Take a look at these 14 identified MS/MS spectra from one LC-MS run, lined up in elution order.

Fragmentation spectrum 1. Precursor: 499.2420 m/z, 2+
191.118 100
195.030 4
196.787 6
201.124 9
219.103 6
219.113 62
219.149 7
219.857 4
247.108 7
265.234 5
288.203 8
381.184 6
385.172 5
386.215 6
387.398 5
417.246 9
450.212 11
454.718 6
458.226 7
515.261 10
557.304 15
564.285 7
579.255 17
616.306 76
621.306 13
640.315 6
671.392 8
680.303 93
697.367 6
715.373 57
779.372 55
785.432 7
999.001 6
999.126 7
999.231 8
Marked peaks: y3 = 450.21, y4 = 579.26, y5 = 680.30, y6 = 779.37, b2 = 219.11, y3-CH4SO = 386.22, y4-CH4SO = 515.26, y5-CH4SO = 616.31, y6-CH4SO = 715.37, y6-H2O++ = 381.18, y7-H2O++ = 454.72, a2 = 191.12, internal VT = 201.12
Call: AFVTEM(+15.99)QR
Certainty: 0.99
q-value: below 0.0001; Neutral mass: 996.469 Da

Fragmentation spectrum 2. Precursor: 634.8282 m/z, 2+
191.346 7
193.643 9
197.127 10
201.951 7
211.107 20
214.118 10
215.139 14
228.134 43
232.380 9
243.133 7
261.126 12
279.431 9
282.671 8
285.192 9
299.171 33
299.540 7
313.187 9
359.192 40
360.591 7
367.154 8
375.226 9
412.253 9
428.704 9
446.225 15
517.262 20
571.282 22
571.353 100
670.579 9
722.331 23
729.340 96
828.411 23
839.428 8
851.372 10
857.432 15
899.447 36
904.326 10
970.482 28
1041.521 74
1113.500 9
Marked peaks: y3 = 359.19, y4 = 446.23, y5 = 517.26, y7 = 729.34, y8 = 828.41, y9 = 899.45, y10 = 970.48, y11 = 1041.52, b2 = 228.13, b3 = 299.17, b2-NH3 = 211.11, internal VP = 197.13, internal AAA = 214.12, internal AAAV = 313.19
Call: VQAAAVPDASPDK
Certainty: 0.99
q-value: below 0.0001; Neutral mass: 1267.642 Da

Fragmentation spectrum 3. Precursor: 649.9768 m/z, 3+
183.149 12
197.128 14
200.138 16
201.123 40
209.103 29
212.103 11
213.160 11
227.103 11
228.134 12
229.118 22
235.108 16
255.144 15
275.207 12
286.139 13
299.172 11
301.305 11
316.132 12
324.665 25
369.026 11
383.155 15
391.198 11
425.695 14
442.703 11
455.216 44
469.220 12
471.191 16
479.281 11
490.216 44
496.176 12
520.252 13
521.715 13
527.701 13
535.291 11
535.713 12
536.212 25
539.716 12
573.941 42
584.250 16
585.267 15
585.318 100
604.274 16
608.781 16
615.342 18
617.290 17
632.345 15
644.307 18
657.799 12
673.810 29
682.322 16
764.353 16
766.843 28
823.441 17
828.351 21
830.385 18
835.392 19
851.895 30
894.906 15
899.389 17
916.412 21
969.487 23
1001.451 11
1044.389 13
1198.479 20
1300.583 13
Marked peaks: y5++ = 324.67, y7++ = 425.70, y8++ = 490.22, y11++ = 682.32, y15+++ = 573.94, b2 = 229.12, b3 = 286.14, y11-NH3++ = 673.81, y13-NH3++ = 766.84, y15-NH3++ = 851.90, y16-NH3++ = 916.41, a2 = 201.12, precursor-NH3+++ = 644.31
Call: VEGIADIRDESDREGMR
Certainty: 0.90
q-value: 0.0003; Neutral mass: 1946.909 Da

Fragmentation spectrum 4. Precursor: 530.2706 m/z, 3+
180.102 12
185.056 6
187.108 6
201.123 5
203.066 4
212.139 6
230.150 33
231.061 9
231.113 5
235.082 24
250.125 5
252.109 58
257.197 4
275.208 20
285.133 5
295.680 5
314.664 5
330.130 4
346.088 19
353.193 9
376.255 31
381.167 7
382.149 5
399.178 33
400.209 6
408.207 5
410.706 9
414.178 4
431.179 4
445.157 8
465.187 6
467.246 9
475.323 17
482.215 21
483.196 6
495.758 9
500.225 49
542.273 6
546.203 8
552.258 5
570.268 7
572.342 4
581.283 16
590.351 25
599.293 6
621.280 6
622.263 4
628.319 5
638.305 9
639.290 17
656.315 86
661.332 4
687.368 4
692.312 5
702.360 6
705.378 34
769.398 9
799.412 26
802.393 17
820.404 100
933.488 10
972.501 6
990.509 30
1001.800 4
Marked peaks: y2 = 275.21, y3 = 376.26, y4 = 475.32, y5 = 590.35, y5++ = 295.68, y6 = 705.38, y6++ = 353.19, y7 = 820.40, y7++ = 410.71, y8 = 933.49, y8++ = 467.25, y9 = 990.51, y9++ = 495.76, b2 = 252.11, b3 = 399.18, b4 = 500.23, b5 = 599.29, b6 = 656.32, b7 = 769.40, y2-H2O = 257.20, y5-H2O = 572.34, y6-H2O = 687.37, y7-H2O = 802.39, y9-H2O = 972.50, b2-NH3 = 235.08, b3-H2O = 381.17, b3-NH3 = 382.15, b4-H2O = 482.22, b4-NH3 = 483.20, b5-H2O = 581.28, b6-H2O = 638.31, b6-NH3 = 639.29, a6 = 628.32, internal TV = 201.12, internal DD-CO = 203.07, internal TK-H2O = 212.14, internal TK = 230.15, internal DD = 231.06, internal HF = 285.13, internal DDV = 330.13, internal DDD = 346.09, internal DDVT = 431.18, internal DDDV = 445.16
Call: NHFTVGIDDDVTKK
Certainty: 0.99
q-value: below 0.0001; Neutral mass: 1587.790 Da

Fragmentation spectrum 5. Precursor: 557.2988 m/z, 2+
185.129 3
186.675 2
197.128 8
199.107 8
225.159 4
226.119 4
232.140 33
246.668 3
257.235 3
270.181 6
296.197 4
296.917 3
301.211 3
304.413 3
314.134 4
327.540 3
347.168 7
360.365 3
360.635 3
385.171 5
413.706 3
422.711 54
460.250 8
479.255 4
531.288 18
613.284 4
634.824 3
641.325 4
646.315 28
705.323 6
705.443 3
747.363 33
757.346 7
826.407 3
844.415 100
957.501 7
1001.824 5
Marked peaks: y2 = 232.14, y3 = 347.17, y4 = 460.25, y5 = 531.29, y6 = 646.32, y7 = 747.36, y8 = 844.42, y8++ = 422.71, y9 = 957.50, y9++ = 479.26, b3 = 270.18, y8-H2O = 826.41, y8-H2O++ = 413.71, internal AI = 185.13, internal PT = 199.11, internal PTD = 314.13, internal PTDA = 385.17, internal PTDAID = 613.28
Call: GVLPTDAIDGR
Certainty: 0.99
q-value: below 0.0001; Neutral mass: 1112.583 Da

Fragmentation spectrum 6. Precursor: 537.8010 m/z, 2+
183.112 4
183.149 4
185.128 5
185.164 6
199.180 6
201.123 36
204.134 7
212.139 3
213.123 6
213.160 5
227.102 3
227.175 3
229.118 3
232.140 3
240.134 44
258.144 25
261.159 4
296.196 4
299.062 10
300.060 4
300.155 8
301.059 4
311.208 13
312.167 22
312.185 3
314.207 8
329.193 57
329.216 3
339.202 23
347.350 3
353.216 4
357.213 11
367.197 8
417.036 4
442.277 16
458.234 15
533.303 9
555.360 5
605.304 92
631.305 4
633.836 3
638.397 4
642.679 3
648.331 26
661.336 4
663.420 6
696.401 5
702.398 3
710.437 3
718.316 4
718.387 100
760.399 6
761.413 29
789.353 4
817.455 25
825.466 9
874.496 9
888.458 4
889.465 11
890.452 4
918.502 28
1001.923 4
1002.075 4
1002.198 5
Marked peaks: y2 = 232.14, y3 = 329.19, y4 = 458.23, y5 = 605.30, y6 = 718.39, y7 = 817.46, y8 = 918.50, b3 = 258.14, b4 = 357.21, y3-NH3 = 312.17, b3-H2O = 240.13, b4-H2O = 339.20, a4 = 329.22, internal VT-H2O = 183.11, internal VI-CO = 185.16, internal VT = 201.12, internal VI = 213.16, internal EP = 227.10, internal IF = 261.16, internal TVI-H2O = 296.20, internal TVI = 314.21
Call: GVTVIFEPGR
Certainty: 0.99
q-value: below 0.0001; Neutral mass: 1073.587 Da
Likely interfering peptide: AIDAM(+15.99)IPIGR/2 at m/z 536.80, with b2 = 185.13, b3 = 300.16, y4 = 442.28, y5 = 555.36, y6 = 702.40, y8 = 888.46

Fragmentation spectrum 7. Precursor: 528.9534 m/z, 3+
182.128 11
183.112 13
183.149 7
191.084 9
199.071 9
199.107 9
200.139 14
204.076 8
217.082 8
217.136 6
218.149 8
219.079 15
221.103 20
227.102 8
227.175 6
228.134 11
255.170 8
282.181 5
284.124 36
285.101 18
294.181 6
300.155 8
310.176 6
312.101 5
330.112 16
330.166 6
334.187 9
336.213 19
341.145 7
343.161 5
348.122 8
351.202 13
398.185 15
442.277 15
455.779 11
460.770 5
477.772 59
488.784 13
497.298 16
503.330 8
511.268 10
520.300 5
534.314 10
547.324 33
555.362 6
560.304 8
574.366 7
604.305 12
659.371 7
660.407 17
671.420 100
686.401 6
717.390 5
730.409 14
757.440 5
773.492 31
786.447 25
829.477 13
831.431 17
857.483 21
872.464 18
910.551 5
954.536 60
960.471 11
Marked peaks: y4 = 503.33, y5 = 574.37, y6 = 671.42, y6++ = 336.21, y7 = 786.45, y8 = 857.48, y9 = 954.54, y9++ = 477.77, y10++ = 534.31, b3 = 300.16, y3-NH3++ = 200.14, internal LPA = 282.18, internal PAD = 284.12, internal ESM-H2O = 330.11, internal LES = 330.17, internal ESM = 348.12
Call: GLESMLPADPASLKR
Certainty: 0.99
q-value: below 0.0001; Neutral mass: 1583.838 Da
Likely interfering peptide: M(+15.99)HLLPVGFK/2 at m/z 529.30, with b2 = 285.10, y2 = 294.18, y3 = 351.20, b3 = 398.19, b4 = 511.27, y5 = 547.32, y6 = 660.41, y7 = 773.49, y8 = 910.55

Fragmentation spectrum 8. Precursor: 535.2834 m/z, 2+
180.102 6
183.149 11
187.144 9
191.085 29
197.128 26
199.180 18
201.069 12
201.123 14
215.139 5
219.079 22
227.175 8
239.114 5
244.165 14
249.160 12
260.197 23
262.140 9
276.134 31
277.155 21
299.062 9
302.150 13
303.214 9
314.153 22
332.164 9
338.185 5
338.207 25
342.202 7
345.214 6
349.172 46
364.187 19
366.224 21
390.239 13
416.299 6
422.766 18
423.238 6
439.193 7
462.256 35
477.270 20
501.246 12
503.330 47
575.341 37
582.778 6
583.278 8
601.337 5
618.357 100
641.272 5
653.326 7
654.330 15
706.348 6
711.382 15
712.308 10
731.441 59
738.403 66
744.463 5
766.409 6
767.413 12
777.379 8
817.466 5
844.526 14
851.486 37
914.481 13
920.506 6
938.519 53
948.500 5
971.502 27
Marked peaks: y2 = 262.14, y3 = 349.17, y4 = 462.26, y5 = 575.34, y6 = 738.40, y7 = 851.49, y8 = 938.52, b2 = 219.08, b3 = 332.16, y8-H2O = 920.51, b2-H2O = 201.07, b3-H2O = 314.15, a2 = 191.09, internal SLY = 364.19, internal LYL = 390.24, internal SLYL = 477.27
Call: MSLYLISDK
Certainty: 0.99
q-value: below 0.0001; Neutral mass: 1068.552 Da

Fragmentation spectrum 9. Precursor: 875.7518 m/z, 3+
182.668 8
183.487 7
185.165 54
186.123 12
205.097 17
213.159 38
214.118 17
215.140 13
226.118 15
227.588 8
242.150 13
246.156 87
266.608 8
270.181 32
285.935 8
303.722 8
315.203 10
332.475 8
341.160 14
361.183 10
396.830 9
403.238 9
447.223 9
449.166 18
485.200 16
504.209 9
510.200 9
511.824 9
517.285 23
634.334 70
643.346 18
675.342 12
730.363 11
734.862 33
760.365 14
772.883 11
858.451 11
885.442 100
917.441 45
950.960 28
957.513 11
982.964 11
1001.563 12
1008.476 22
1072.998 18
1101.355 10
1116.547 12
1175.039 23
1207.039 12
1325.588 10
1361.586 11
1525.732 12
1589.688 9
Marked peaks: y2 = 246.16, y3 = 361.18, y4 = 517.29, y12++ = 675.34, y17++ = 917.44, y18++ = 982.96, y22++ = 1207.04, b2 = 213.16, b3 = 270.18, y12-CH4SO++ = 643.35, y17-CH4SO++ = 885.44, y18-CH4SO++ = 950.96, y22-CH4SO++ = 1175.04, a2 = 185.17, internal LGFE = 447.22, internal GFED = 449.17, internal PQSGD = 485.20
Call: VLGFEDMPQSGDVLTVM(+15.99)ASDRDAR
Certainty: 0.90
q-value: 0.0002; Neutral mass: 2624.234 Da

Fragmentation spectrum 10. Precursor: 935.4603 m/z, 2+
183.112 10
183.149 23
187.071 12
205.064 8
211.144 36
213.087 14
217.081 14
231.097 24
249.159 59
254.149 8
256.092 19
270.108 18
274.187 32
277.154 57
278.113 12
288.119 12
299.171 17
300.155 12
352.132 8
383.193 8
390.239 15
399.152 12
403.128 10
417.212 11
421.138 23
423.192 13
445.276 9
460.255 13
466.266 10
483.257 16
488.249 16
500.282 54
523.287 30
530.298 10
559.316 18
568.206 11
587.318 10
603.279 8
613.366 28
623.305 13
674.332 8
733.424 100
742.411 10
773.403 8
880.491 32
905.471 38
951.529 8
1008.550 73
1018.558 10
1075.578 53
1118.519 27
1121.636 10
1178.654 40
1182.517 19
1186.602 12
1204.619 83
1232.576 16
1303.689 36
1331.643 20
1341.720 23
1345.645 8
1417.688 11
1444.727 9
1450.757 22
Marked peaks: y3 = 423.19, y5 = 623.31, y10 = 1182.52, b2 = 277.15, b3 = 390.24, y6-CH4SO = 674.33, y7-CH4SO = 773.40, y10-CH4SO = 1118.52, y12-CH4SO = 1345.65, a2 = 249.16
Call: IYLANITDEVDSLM(+15.99)EK
Certainty: 0.90
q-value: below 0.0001; Neutral mass: 1868.906 Da
Likely interfering peptide: IGETEYGIGAFPIGGYVK/2 at m/z 935.98, with b3 = 300.16, y4 = 466.27, y5 = 523.29, y7 = 733.42, y8 = 880.49, y9 = 951.53, y10 = 1008.55, y11 = 1121.64, y12 = 1178.65, y13 = 1341.72

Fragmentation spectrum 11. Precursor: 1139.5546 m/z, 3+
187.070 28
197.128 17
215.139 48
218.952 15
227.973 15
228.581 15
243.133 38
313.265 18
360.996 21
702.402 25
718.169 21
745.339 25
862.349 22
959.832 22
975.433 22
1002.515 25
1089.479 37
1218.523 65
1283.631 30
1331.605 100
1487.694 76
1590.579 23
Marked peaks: y7 = 862.35, y8 = 975.43, y9 = 1089.48, y10 = 1218.52, y11 = 1331.61, y13 = 1487.69, b2 = 243.13, b7 = 745.34, y2-H2O = 187.07, a2 = 215.14
Call: ELATSNEIKGDVTTLEDLGVIENLREQEDEG
Certainty: 0.90
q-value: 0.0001; Neutral mass: 3415.642 Da

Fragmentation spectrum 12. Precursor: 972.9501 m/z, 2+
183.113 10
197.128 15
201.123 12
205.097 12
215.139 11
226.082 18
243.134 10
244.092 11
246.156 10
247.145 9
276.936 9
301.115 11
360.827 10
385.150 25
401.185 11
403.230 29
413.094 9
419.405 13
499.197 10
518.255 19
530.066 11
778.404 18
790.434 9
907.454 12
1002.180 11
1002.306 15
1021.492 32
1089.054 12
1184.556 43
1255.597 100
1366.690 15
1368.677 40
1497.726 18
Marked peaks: y3 = 403.23, y4 = 518.26, y6 = 778.40, y7 = 907.45, y8 = 1021.49, y9 = 1184.56, y10 = 1255.60, y11 = 1368.68, y12 = 1497.73, b2 = 244.09, b3 = 301.12, b2-H2O = 226.08, internal GF = 205.10, internal EI-CO = 215.14, internal EI = 243.13
Call: ENGFEIAYNEFIDVER
Certainty: 0.99
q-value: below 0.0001; Neutral mass: 1943.886 Da

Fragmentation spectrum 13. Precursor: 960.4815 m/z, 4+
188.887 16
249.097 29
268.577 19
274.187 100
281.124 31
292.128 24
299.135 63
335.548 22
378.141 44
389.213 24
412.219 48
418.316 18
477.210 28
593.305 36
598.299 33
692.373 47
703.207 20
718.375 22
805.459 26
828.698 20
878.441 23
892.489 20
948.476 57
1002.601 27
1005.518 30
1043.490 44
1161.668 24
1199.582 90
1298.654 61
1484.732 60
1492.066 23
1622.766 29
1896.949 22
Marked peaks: y2 = 274.19, y3 = 389.21, y6 = 718.38, y9 = 1043.49, y11 = 1199.58, y12 = 1298.65, y13 = 1484.73, y17++ = 948.48, b5 = 593.31, b6 = 692.37, b7 = 805.46, b8 = 892.49, b2-NH3 = 249.10, b3-NH3 = 378.14, b4-NH3 = 477.21, internal SPN-H2O = 281.12, internal YQ = 292.13, internal SPN = 299.14, internal ISPN = 412.22, internal PSNIW = 598.30
Call: QHEVVVISPNSYYQWIPSNIWVGVGHMTIDDVR
Certainty: 0.90
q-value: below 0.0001; Neutral mass: 3837.897 Da

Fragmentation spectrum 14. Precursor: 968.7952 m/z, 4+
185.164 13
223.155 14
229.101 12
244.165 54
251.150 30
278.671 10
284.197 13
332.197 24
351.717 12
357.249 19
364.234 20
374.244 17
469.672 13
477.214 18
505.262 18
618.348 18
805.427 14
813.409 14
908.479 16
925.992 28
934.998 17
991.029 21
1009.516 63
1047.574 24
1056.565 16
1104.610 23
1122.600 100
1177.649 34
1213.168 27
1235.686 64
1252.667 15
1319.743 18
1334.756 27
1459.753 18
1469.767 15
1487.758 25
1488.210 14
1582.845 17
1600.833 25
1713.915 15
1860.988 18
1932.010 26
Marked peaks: y2 = 244.17, y3 = 357.25, y16++ = 991.03, y17++ = 1047.57, y19++ = 1177.65, y20++ = 1213.17, b7 = 805.43, b9 = 1009.52, b9++ = 505.26, b10 = 1122.60, b11 = 1235.69, b11++ = 618.35, b12 = 1334.76, internal LH-CO = 223.16, internal PM = 229.10, internal LH = 251.15, internal GLL = 284.20, internal LAF = 332.20, internal LHL = 364.23, internal FLL = 374.24, internal PMFT = 477.21
Call: KSPMFTIFGLLVLAFLLINTYRVYDSYVLHLPK
Certainty: 0.90
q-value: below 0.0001; Neutral mass: 3871.152 Da

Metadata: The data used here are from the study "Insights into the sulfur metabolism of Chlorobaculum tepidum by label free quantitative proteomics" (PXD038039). Species sampled: Chlorobaculum tepidum TLS. Sample details: material: whole cell lysate; time: 20 hours post incubation. Protease for the digest: trypsin. Which fragmentation method? HCD.